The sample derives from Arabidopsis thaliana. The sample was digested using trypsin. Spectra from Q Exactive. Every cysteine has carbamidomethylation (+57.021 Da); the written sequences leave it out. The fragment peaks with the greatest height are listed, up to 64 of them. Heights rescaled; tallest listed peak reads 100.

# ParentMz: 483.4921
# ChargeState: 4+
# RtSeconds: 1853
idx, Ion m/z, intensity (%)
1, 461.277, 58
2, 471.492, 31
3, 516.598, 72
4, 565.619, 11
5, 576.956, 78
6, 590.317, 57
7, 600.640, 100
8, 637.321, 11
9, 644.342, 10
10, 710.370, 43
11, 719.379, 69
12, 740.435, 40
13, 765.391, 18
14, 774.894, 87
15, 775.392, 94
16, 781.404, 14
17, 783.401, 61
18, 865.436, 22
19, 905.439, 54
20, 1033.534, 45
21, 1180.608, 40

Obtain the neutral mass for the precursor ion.
Using (m/z − 1.00728) × 4, the mass is 1929.939 Da.

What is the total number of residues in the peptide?
Number of residues: 16.

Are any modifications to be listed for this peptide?
No, nothing to report.

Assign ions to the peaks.
461.28 y5, 576.96 y14^3+, 590.32 y6, 600.64 y15^3+, 710.37 y12-18^2+, 719.38 y12^2+, 774.89 y13-17^2+, 775.39 y13-17^2+ isotope, 783.40 y13^2+, 905.44 y8, 1033.53 y9, 1180.61 y10

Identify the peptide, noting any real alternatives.
- MAYQEKFKEWESAGVK (near certain, 99%)

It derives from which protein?
F9L1.8 protein (FNRL, Q9XI55), residues 213 to 228.

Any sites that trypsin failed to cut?
2 left uncut: after K6 and K8.